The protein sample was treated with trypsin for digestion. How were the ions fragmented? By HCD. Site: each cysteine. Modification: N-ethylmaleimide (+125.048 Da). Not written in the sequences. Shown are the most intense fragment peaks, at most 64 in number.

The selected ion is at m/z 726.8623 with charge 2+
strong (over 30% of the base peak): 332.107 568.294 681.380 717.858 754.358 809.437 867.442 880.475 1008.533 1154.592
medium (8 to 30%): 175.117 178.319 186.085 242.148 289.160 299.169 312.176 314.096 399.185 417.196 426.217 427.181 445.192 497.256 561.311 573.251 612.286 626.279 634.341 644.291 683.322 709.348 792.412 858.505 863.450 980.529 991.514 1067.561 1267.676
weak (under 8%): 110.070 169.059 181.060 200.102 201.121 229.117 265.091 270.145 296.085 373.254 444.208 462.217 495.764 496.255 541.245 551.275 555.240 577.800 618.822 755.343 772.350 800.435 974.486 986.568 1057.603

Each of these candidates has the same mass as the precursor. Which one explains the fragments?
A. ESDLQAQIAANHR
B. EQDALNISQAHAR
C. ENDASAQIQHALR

(A)
Matched b and y ions stand at 16 for A, 1 for B and 1 for C.

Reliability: 99%
Identified fragments:
imm. H	110.070
y1	175.117
internal AN	186.085
internal QA	200.102
internal DL-CO	201.121
internal DL	229.117
internal LQ	242.148
y2	312.176
b3-H2O	314.096
b3	332.107
a4	417.196
y3	426.217
b4-H2O	427.181
internal SDLQ	444.208
b4	445.192
y9-NH3^2	496.255
y4	497.256
y5-NH3	551.275
b5-H2O	555.240
y10^2	561.311
y5	568.294
b5	573.251
y11^2	618.822
b6-H2O	626.279
b6	644.291
y6	681.380
precursor-H2O^2	717.858
b7	772.350
y7-NH3	792.412
y7	809.437
y8-NH3	863.450
y8	880.475
y9-NH3	991.514
y9	1008.533